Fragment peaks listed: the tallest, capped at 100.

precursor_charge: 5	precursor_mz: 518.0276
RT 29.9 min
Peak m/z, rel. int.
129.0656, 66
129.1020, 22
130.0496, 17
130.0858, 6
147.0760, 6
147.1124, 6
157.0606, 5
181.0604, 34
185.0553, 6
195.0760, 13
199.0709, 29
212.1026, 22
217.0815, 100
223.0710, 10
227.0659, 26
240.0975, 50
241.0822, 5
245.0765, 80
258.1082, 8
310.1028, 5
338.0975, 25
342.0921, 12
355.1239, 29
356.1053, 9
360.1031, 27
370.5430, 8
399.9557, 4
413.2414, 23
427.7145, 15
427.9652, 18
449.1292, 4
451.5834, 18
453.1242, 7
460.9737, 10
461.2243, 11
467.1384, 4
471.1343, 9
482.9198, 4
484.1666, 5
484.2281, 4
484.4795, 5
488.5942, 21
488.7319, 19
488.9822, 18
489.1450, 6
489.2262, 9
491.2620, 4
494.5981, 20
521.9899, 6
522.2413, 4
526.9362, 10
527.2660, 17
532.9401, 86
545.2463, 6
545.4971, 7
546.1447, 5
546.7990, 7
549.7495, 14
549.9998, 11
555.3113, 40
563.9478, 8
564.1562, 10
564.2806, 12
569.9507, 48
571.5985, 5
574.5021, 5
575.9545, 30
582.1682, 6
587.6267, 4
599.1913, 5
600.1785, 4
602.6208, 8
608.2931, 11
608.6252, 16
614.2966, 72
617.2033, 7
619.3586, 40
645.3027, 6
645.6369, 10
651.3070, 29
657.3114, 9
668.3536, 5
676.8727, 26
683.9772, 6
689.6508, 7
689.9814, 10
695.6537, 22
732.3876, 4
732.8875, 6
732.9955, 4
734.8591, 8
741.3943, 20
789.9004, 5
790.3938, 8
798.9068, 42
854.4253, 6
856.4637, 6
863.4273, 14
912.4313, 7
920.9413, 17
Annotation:
mz,ion
217.08,DE-CO internal
532.94,y14+++
245.08,DE internal
614.30,y16+++
240.10,b2-H2O
798.91,y14++
555.31,y10++
619.36,y11++
575.95,y15+++
355.12,b3-H2O
360.10,DED internal
676.87,y12++
227.07,DE-H2O internal
413.24,y11+++
129.10,y1-H2O
695.65,y18+++
741.39,y13++
494.60,y13+++
451.58,y12+++
920.94,y16++
863.43,y15++
342.09,DED-H2O internal
657.31,y17+++
356.11,b3-NH3
790.39,y14-NH3++
370.54,y10+++
258.11,b2
617.20,b5
546.80,y10-NH3++
912.43,y16-NH3++
854.43,y15-H2O++
147.11,y1
732.89,y13-H2O++ M+1
856.46,y8
489.15,DEDE internal
130.09,y1-NH3
484.17,b4-H2O
599.19,b5-H2O
789.90,y14-H2O++
668.35,y12-NH3++
241.08,b2-NH3
600.18,b5-NH3
732.39,y13-H2O++
Best match: EQDEDEDEDEDKPRPSRPSQGK
ID confidence: 0.99
PTMs: none; Elemental formula: C102H160N32O47; Theoretical neutral mass: 2585.1114 Da; Mass error: -3.8 ppm; Intensity explained: 58%; Bonds covered: 12 of 21; Residues whose order the peaks leave open: E1-Q2, D3-E4, P13-R14, P15-G21

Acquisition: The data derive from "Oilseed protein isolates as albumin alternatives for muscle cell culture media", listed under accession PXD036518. Recorded for this sample: organism: Glycine max; material: soybean protein isolate; extract: alkaline extraction, acid precipitation, soluble at pH 7.2, ultrafiltration 3 kDa. The digesting enzyme was trypsin. Instrument and fragmentation method: Orbitrap Exploris 480, HCD.